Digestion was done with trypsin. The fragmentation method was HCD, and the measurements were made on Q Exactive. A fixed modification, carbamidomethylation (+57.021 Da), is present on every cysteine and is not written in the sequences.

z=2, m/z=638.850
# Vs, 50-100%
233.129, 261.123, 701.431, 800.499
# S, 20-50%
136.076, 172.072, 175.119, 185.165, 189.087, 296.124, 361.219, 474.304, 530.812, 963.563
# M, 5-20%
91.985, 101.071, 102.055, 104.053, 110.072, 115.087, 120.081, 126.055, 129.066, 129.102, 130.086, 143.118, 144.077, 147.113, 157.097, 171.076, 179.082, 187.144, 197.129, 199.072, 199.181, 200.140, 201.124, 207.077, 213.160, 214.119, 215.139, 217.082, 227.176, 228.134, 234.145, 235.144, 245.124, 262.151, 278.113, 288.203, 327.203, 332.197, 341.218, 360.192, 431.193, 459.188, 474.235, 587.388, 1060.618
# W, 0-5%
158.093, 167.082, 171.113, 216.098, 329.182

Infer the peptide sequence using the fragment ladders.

The precursor appears at m/z 638.850 with charge 2+; its neutral mass is 1275.685 Da.

We read the y series from the C-terminus, starting from water plus a proton (19.018):
y1 175.119: +156.101 = R
y2 262.151: +87.032 = S
y3 361.219: +99.068 = V
y4 474.304: +113.085 = L/I
y5 587.388: +113.084 = L/I
y6 701.431: +114.043 = N
y7 800.499: +99.068 = V
y8 963.563: +163.064 = Y
y9 1060.618: +97.055 = P
Delta mass, final y ion to intact peptide (MH+): 216.07 = a gap, perhaps D + T, or E + S

Putting the steps together: [gap 216.07]PYVNLLVSR. This is not a full sequence. Read L as L or I.

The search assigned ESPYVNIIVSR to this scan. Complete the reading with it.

216.07 Da is ES, whose residues add up to 216.075.
Its calculated mass is 1275.682 Da, and the precursor gives 1275.685.

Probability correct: 0.99
Identified fragments:
233.129 → internal-PY-28
701.431 → y6
261.123 → internal-PY
800.499 → y7
474.304 → y4
136.076 → Y immonium
530.812 → y9^2
296.124 → b3-18
175.119 → y1
185.165 → internal-IV-28
361.219 → y3
963.563 → y8
189.087 → a2
587.388 → y5
262.151 → y2
102.055 → a1
199.072 → b2-18
360.192 → internal-PYV
459.188 → b4-18
1060.618 → y9
474.235 → internal-PYVN
217.082 → b2
213.160 → internal-IV
228.134 → internal-NI
200.140 → internal-NI-28
199.181 → internal-II-28
341.218 → internal-NII
245.124 → y2-17
327.203 → internal-VNI
227.176 → internal-II
214.119 → internal-VN
158.093 → y1-17